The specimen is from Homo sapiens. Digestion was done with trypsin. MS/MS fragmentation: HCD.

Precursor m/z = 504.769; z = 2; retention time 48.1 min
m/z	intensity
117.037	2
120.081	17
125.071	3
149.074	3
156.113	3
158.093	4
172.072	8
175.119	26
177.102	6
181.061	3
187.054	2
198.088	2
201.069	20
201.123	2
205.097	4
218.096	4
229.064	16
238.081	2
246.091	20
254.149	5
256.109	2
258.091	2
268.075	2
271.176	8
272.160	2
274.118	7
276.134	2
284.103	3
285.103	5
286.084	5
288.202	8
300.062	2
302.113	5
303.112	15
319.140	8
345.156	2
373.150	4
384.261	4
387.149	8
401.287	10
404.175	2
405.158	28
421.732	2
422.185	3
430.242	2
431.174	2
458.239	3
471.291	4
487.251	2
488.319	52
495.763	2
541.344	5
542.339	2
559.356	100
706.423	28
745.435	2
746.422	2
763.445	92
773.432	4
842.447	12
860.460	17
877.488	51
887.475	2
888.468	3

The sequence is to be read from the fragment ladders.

With a charge of 2+, the precursor at m/z 504.769 amounts to 1007.523 Da as a neutral molecule.

From a start of water plus a proton (19.018), the y ions read from the C-terminal end:
y1 175.119: +156.101 = R
y2 288.202: +113.083 = L/I
y3 401.287: +113.085 = L/I
y4 488.319: +87.032 = S
y5 559.356: +71.037 = A
y6 706.423: +147.067 = F
y7 763.445: +57.022 = G
y8 877.488: +114.043 = N
MH+ minus the last y ion: 131.04 = M

Starting from a proton (1.007), the b series reads from the N-terminus:
b2 246.091: +245.084 = maybe M + N; order not shown
b3 303.112: +57.021 = G

Spectrum assigned to MNGFASLLR (calc. 1007.522 Da). The steps do not tell L from I, so the letters chosen there are not shown by the ladders.

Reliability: firm, 99%
Annotated peaks: 120.08 = immonium F, 158.09 = y1-17, 172.07 = internal NG, 175.12 = y1, 177.10 = internal GF-28, 201.12 = internal SL, 205.10 = internal GF, 218.10 = a2, 229.06 = b2-17, 246.09 = b2, 254.15 = internal ASL-18, 271.18 = y2-17, 272.16 = internal ASL, 276.13 = internal GFA, 285.10 = b3-18, 286.08 = b3-17, 288.20 = y2, 303.11 = b3, 319.14 = internal NGF, 384.26 = y3-17, 401.29 = y3, 430.24 = y8-18(2+), 471.29 = y4-17, 488.32 = y4, 495.76 = p-18(2+), 541.34 = y5-18, 559.36 = y5, 706.42 = y6, 745.44 = y7-18, 746.42 = y7-17, 763.45 = y7, 860.46 = y8-17, 877.49 = y8